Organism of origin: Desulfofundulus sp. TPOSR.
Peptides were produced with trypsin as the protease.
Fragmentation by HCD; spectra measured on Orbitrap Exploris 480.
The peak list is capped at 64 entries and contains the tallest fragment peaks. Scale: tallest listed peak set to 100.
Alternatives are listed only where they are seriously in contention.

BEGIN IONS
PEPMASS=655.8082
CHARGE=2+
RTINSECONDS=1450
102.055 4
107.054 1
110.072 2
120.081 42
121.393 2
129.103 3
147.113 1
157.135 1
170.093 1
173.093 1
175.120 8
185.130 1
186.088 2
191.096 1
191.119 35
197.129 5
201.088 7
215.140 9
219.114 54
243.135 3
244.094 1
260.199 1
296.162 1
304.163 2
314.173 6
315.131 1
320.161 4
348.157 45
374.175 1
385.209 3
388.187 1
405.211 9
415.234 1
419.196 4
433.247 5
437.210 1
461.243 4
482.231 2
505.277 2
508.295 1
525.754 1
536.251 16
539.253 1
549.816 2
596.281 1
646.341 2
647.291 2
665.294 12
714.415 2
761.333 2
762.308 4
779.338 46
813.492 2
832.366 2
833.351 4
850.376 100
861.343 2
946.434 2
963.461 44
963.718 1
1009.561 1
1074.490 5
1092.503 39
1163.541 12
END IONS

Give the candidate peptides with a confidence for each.
FAEIANEMTER - 0.99

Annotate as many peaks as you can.
* 102.055 = imm(E)
* 120.081 = imm(F)
* 157.135 = IA-CO internal
* 173.093 = AE-CO internal
* 175.120 = y1
* 185.130 = IA internal
* 186.088 = AN internal
* 191.119 = a2
* 201.088 = AE internal
* 215.140 = EI-CO internal
* 219.114 = b2
* 243.135 = EI internal
* 244.094 = NE internal
* 296.162 = AEI-H2O internal
* 304.163 = y2
* 314.173 = AEI internal
* 315.131 = ANE internal
* 320.161 = a3
* 348.157 = b3
* 385.209 = AEIA internal
* 388.187 = y3-NH3
* 405.211 = y3
* 433.247 = a4
* 461.243 = b4
* 482.231 = y8++
* 536.251 = y4
* 647.291 = p-NH3++
* 665.294 = y5
* 761.333 = y6-H2O
* 762.308 = y6-NH3
* 779.338 = y6
* 832.366 = y7-H2O
* 833.351 = y7-NH3
* 850.376 = y7
* 946.434 = y8-NH3
* 963.461 = y8
* 1074.490 = y9-H2O
* 1092.503 = y9
* 1163.541 = y10

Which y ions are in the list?
y1, y2, y3, y4, y5, y6, y7, y8, y9 and y10.

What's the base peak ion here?
The ion y7 gives the peak at m/z 850.376; it corresponds to the last 7 residues (ANEMTER), charge 1+.

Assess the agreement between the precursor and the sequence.
A theoretical m/z of 655.8059 puts the error at +3.5 ppm.